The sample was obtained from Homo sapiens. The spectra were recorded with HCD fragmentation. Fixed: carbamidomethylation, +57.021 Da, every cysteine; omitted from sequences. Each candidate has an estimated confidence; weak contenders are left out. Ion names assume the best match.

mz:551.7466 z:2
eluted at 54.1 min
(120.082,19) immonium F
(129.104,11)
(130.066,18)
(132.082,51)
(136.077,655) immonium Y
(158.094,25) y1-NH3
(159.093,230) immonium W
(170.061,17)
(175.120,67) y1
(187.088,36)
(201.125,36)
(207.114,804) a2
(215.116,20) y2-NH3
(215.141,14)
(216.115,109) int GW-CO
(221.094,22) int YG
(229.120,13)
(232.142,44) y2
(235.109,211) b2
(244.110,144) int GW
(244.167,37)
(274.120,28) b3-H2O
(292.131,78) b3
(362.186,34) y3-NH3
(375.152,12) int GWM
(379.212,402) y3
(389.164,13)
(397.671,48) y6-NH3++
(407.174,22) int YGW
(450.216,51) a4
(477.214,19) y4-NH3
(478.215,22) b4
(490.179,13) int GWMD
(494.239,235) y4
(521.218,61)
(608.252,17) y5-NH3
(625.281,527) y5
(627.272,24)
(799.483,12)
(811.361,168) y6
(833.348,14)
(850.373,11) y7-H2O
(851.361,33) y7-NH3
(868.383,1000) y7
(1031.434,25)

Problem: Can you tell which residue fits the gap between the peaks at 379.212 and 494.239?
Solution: Delta = 115.027; match: aspartate (D) (residue mass 115.027).

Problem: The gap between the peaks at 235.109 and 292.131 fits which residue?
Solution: The residue mass of glycine (G) is 57.021, which matches the gap of 57.022.

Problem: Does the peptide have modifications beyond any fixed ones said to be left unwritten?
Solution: Nope.

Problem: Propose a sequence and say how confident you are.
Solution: AYGWMDFGR, probability 99%

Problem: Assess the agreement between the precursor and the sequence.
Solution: The computed m/z is 551.7424; the error is therefore +7.7 ppm.

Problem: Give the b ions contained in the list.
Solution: b2, b3 and b4.

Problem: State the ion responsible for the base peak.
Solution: At m/z 868.383 the ion is y7, which denotes the last 7 residues (GWMDFGR), charge 1+.

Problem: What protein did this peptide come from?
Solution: Gastrin (GAST, P01350), residues 86 to 94.